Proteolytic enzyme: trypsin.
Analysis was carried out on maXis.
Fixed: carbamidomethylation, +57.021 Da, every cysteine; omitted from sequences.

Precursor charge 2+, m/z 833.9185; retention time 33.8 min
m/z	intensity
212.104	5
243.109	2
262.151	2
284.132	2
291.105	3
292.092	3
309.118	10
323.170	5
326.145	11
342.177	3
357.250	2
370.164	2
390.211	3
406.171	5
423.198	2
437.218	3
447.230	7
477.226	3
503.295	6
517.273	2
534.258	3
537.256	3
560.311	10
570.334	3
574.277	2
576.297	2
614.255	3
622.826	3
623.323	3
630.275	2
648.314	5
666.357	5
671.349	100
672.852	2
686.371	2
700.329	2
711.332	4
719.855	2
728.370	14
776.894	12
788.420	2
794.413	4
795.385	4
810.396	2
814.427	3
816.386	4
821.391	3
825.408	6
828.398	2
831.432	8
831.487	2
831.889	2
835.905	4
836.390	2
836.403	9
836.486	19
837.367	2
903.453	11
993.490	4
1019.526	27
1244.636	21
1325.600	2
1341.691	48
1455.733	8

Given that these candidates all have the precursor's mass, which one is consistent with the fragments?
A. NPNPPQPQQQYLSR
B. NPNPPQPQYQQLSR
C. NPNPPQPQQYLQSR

(C)

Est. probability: 99%
Interpreted peaks:
  262.151 y2
  390.211 y3
  503.295 y4
  666.357 y5
  794.413 y6
  1019.526 y8
  1244.636 y10
  622.826 y10++
  1341.691 y11
  671.349 y11++
  1455.733 y12
  728.370 y12++
  776.894 y13++
  212.104 b2
  326.145 b3
  423.198 b4
  648.314 b6
  719.855 y12-NH3++
  309.118 b3-NH3
  406.171 b4-NH3
  825.408 precursor-NH3++
  323.170 int PPQ
  623.323 y10++ isotope